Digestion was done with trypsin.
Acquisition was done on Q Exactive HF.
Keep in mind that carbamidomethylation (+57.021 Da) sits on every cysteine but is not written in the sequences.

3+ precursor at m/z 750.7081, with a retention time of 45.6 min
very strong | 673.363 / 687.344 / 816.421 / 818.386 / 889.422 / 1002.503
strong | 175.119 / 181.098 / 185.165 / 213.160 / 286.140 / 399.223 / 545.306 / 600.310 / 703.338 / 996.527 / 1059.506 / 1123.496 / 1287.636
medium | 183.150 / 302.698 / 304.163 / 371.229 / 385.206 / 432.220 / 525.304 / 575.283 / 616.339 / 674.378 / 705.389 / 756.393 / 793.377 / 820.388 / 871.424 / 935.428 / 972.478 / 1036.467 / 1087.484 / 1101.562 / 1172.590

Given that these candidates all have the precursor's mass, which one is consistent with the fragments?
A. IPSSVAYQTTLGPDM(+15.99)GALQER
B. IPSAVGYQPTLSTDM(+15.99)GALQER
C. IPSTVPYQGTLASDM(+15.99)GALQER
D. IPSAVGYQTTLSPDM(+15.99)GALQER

The answer is B, IPSAVGYQPTLSTDM(+15.99)GALQER.

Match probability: 99%
Interpreted peaks:
- y1 +R, 175.119
- y2 +E, 304.163
- y3 +Q, 432.220
- y4 +L, 545.306
- y5 +A, 616.339
- y6 +G, 673.363
- y7 +M(+15.99), 820.388
- y8 +D, 935.428
- y9 +T, 1036.467
- y10 +S, 1123.496
- b6, 525.304
- b8 +YQ, 816.421
- y8-64, 871.424
- y9-64, 972.478
- y10-64, 1059.506
- y11-64, 1172.590
- b10-18, 996.527
- a2, 183.150
- internal PTLS, 399.223
- internal PSAVGY, 575.283